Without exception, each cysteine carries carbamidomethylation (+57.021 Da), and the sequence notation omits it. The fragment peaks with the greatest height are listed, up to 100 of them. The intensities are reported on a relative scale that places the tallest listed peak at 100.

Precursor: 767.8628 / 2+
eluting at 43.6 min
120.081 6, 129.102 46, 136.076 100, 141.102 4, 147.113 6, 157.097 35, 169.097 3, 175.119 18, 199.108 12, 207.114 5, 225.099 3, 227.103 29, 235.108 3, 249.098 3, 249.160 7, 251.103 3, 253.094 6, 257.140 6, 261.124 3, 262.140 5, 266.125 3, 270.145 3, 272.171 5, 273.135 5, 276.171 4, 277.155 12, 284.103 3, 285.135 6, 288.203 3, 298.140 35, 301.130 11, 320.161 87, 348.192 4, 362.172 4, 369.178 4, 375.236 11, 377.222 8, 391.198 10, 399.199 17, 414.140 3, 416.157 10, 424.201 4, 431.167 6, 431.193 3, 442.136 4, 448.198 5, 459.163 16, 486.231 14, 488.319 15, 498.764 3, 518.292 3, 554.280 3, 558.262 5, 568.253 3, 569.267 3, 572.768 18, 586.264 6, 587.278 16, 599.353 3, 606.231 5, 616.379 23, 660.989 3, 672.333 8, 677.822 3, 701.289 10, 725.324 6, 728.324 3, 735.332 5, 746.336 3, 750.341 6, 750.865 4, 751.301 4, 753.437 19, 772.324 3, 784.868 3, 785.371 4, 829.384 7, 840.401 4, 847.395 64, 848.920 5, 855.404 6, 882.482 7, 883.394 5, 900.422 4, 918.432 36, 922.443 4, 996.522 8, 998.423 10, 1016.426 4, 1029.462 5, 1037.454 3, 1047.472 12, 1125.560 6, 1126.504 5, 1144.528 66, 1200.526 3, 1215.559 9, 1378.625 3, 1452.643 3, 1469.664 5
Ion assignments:
- y1 +K, 147.113
- y2 +D, 262.140
- y3 +H, 399.199
- y4 +S, 486.231
- y5 +T, 587.278
- y6 +Y, 750.341
- y7 +P, 847.395
- y7²⁺, 424.201
- y8 +A, 918.432
- y9 +E, 1047.472
- y10 +P, 1144.528
- y10²⁺, 572.768
- y11 +A, 1215.559
- y12 +Y, 1378.625
- b1 +[+43.0058]-I, 157.097
- b2 +Y, 320.161
- b3 +A, 391.198
- y5-H2O, 569.267
- y7-H2O, 829.384
- y8-H2O, 900.422
- y9-H2O, 1029.462
- a1, 129.102
- int. AP-CO, 141.102
- int. AP, 169.097
- int. PE-CO, 199.108
- int. YA-CO, 207.114
- int. SH, 225.099
- int. PE, 227.103
- int. YA, 235.108
- int. HD, 253.094
- int. PY, 261.124
- int. APE, 298.140
- int. PYT, 362.172
- int. APEA, 369.178
- int. PYTSH, 586.264
- int. PYTSHD, 701.289
- immonium Y, 136.076
Top hit: [+43.0058]-IYAPEAPYTSHDK (99%)
Formula: C69H99N17O23 | Precursor mass error: +0.7 ppm | Intensity explained: 65% | Cleavages seen: 12 of 12 | Protein match: Sister chromatid cohesion protein PDS5 homolog A (PDS5A, Q29RF7) | Protein's organism: Homo sapiens | Order not fixed by the main ion series: none

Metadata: Organism: Homo sapiens. Sample details: clinical group: histologically normal; time: adult; material: CD4+ T cells; extract: basic reversed-phase peptide fractionation; method: basic reversed-phase fractionation, LTQ Orbitrap Elite; fraction: 16. The protease here was trypsin. Peptides were fragmented with HCD.